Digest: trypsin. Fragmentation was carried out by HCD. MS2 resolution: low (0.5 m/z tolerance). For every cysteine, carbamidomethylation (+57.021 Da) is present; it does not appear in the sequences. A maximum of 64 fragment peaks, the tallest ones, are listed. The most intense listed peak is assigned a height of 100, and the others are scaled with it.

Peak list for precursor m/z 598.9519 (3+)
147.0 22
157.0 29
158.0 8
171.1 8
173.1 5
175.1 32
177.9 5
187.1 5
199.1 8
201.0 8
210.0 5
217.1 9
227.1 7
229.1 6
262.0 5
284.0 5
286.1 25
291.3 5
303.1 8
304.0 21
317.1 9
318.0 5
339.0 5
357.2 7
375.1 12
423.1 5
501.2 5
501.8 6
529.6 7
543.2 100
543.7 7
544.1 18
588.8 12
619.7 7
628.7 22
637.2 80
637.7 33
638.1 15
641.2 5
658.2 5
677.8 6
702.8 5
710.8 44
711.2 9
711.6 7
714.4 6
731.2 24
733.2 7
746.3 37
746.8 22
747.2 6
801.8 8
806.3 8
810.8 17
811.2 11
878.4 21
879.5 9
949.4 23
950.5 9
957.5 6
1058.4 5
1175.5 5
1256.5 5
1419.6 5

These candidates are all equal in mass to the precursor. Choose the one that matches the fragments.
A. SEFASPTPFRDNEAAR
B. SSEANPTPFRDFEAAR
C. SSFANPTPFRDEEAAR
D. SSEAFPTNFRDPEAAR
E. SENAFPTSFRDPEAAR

D, namely SSEAFPTNFRDPEAAR. Matched b and y ions per candidate: 7 for A, 8 for B, 4 for C, 12 for D and 8 for E.

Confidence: 99%
Fragment assignments: 543.2 (y5) | 637.2 (y11²⁺) | 710.8 (y12²⁺) | 746.3 (y13²⁺) | 175.1 (y1 or b2) | 157.0 (b2-H2O or y1-H2O) | 286.1 (b3-H2O) | 731.2 (b13-H2O²⁺ or b13-NH3²⁺) | 628.7 (y11-NH3²⁺ or y11-H2O²⁺) | 147.0 (a2) | 304.0 (b3) | 810.8 (b15²⁺ or y14²⁺) | 375.1 (b4) | 588.8 (y10²⁺) | 317.1 (y3) | 357.2 (b4-H2O) | 229.1 (y2-NH3) | 1256.5 (y11-NH3) | 1058.4 (y9-NH3) | 641.2 (y6-NH3) | 658.2 (y6)